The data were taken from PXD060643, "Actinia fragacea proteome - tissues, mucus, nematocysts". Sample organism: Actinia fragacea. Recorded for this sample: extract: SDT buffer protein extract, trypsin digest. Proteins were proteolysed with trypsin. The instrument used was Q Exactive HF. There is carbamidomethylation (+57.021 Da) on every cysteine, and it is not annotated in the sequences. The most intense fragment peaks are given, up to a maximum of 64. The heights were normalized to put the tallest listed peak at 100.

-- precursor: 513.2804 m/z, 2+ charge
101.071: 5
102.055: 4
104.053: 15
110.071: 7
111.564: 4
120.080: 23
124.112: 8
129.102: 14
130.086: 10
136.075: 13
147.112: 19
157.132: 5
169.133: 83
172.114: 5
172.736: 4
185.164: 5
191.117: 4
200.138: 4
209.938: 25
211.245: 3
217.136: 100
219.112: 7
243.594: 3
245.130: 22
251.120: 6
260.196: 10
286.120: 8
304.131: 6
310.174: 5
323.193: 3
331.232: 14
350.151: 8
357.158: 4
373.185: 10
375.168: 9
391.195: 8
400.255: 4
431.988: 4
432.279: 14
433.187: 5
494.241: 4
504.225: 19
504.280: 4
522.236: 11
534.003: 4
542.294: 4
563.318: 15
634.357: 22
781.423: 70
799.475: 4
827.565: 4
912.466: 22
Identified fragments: 147.11 -> y1 | 260.20 -> y2 | 331.23 -> y3 | 432.28 -> y4 | 563.32 -> y5 | 634.36 -> y6 | 781.42 -> y7 | 912.47 -> y8 | 245.13 -> b2 | 129.10 -> y1-H2O | 130.09 -> y1-NH3 | 217.14 -> a2 | 191.12 -> internal FA-CO | 219.11 -> internal FA | 286.12 -> internal AMT-H2O | 304.13 -> internal AMT | 350.15 -> internal MFA | 375.17 -> internal AMTA | 104.05 -> imm. M | 120.08 -> imm. F
Proposed sequence: IMFAMTAIK
ID confidence: confident
Error: +1.3 ppm
Bonds covered: 8 of 8
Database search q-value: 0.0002
Source protein: Small ribosomal subunit protein uS13 (LOC116300701, A0A6P8IFF3)
Position in protein: 26-34